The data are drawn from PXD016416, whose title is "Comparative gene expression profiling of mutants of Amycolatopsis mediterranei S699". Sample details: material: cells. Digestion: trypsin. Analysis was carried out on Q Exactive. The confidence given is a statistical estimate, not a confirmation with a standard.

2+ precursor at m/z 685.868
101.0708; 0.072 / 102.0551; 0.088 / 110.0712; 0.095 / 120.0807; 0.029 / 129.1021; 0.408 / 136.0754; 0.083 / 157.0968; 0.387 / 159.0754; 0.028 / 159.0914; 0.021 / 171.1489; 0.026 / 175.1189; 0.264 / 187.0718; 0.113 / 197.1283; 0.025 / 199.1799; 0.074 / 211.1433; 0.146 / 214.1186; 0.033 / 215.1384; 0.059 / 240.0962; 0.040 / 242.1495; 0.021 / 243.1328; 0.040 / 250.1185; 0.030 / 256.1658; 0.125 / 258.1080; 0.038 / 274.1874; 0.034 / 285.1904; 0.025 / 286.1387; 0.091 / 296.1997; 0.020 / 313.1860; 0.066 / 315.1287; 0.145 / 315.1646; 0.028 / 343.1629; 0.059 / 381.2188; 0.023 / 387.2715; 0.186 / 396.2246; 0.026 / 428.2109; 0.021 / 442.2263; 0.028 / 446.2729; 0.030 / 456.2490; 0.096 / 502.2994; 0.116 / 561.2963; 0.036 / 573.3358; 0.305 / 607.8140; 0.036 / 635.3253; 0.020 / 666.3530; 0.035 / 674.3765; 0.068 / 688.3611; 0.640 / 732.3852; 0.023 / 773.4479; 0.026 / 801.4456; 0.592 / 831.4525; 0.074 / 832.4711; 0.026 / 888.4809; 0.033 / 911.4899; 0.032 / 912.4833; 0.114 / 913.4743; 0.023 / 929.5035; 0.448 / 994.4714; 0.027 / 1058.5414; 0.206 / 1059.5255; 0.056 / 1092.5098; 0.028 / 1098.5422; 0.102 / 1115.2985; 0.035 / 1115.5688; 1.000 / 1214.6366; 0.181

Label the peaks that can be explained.
175.1189 y1; 274.1874 y2; 387.2715 y3; 502.2994 y4; 573.3358 y5; 688.3611 y6; 801.4456 y7; 929.5035 y8; 1058.5414 y9; 1115.5688 y10; 1214.6366 y11; 157.0968 b2; 256.1658 b3; 313.1860 b4; 442.2263 b5; 911.4899 y8-H2O; 912.4833 y8-NH3; 456.2490 y8-H2O^2; 1098.5422 y10-NH3; 129.1021 a2; 285.1904 a4; 159.0754 int(GE-CO); 187.0718 int(GE); 240.0962 int(EQ-H2O); 242.1495 int(QL); 258.1080 int(EQ); 286.1387 int(VGE); 315.1287 int(GEQ); 428.2109 int(GEQL); 101.0708 imm(Q); 102.0551 imm(E)

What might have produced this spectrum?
{"GVVGEQLDADLVR": "99%"}
Probably mixed in: GAHQQIGTAETADVLDLASR (3+, m/z 685.01): 446.2729 y4; 561.2963 y5; 635.3253 b6; 773.4479 y7; 888.4809 y8